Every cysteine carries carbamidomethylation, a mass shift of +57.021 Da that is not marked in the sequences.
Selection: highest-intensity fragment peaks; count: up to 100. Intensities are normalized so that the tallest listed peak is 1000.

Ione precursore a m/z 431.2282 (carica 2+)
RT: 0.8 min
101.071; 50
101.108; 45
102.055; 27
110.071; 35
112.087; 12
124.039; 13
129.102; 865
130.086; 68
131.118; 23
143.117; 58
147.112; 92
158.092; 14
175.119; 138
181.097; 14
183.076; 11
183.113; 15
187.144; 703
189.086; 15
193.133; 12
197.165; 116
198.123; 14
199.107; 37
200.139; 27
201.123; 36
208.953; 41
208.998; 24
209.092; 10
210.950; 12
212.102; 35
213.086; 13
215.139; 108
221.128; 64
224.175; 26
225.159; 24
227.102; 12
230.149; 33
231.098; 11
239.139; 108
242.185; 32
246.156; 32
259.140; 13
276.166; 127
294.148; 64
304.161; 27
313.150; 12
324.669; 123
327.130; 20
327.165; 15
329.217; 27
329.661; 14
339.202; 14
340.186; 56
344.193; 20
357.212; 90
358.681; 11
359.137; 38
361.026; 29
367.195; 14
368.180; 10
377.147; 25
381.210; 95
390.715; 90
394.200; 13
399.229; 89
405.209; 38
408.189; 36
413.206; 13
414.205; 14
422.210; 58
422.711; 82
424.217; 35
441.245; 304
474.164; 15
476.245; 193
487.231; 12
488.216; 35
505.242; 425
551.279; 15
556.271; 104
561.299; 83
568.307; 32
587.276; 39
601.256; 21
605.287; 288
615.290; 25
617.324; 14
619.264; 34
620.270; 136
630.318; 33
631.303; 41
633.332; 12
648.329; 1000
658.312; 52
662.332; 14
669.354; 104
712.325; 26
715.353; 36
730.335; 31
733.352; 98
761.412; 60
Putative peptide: KIDPNM[+15.9949]K
Confidence in the match: 99%
Mods: oxidation on M6 | Elemental formula: C36H64N10O12S | Calculated mass: 860.4426 Da | Precursor error: -0.9 ppm | Cleavages seen: 6 of 6 | Protein match: Cytoplasmic dynein 1 light intermediate chain 1 (DYNC1LI1, Q9Y6G9) | Residues: 429-435 | Measured neutral mass: 860.442 Da | Order taken from the database: none
Identified fragments:
147.112,y1
294.148,y2
408.189,y3
505.242,y4
620.270,y5
733.352,y6
242.185,b2
357.212,b3
568.307,b5
129.102,y1-H2O
130.086,y1-NH3
230.149,y2-CH4SO
344.193,y3-CH4SO
441.245,y4-CH4SO
487.231,y4-H2O
488.216,y4-NH3
556.271,y5-CH4SO
669.354,y6-CH4SO
224.175,b2-H2O
225.159,b2-NH3
339.202,b3-H2O
340.186,b3-NH3
551.279,b5-NH3
101.108,a1
329.217,a3
399.229,parent-CH4SO 2+
422.711,parent-NH3 2+

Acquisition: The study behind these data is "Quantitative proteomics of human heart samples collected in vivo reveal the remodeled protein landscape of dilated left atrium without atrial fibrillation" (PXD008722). Material from Homo sapiens was analysed. Experimental condition: material: right atrium biopsy; clinical group: mitral valve regurgitation; fraction: 3. The protein sample was treated with trypsin for digestion. Which instrument and fragmentation? Q Exactive and HCD.